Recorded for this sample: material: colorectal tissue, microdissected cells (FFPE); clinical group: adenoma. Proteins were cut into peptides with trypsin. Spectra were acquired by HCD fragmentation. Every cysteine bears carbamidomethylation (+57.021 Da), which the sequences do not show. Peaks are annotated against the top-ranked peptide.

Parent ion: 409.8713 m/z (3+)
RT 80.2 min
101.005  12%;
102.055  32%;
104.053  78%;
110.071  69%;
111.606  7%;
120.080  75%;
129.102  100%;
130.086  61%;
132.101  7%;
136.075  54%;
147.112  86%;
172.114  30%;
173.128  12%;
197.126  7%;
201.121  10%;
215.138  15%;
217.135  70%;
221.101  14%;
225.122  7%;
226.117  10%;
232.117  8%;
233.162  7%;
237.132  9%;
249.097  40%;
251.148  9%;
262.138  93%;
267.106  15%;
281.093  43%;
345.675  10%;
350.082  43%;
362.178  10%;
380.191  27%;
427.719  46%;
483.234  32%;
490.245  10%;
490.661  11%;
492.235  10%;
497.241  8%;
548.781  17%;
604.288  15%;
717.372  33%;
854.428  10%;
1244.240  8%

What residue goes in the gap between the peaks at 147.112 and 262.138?
The step is 115.026; aspartate (D) has residue mass 115.027 and matches it.

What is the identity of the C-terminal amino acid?
Lysine, symbol K.

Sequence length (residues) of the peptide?
10 residues long.

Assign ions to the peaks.
y1 +K = 147.11 | y2 +D = 262.14 | y4 +LD = 490.25 | y5 +N = 604.29 | y6 +L = 717.37 | y7 +H = 854.43 | y7++ = 427.72 | y8++ +E = 492.24 | y9++ +I = 548.78 | y1-H2O = 129.10 | y1-NH3 = 130.09 | y8-H2O++ = 483.23 | a2 = 217.14 | int EH-H2O = 249.10 | int HL = 251.15 | int EH = 267.11 | int IEH-H2O = 362.18 | int IEH = 380.19 | immonium E = 102.06 | immonium M = 104.05 | immonium H = 110.07

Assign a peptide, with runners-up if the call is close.
MIEHLNLDDK 99%

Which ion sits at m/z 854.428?
m/z 854.428 is due to y7, that is, the last 7 residues (HLNLDDK), charge 1+.

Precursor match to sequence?
Calculation gives m/z 409.8728, hence an error of -3.6 ppm.

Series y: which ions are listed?
y1, y2, y4, y5, y6, y7, y8 and y9.

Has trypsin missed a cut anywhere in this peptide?
None present.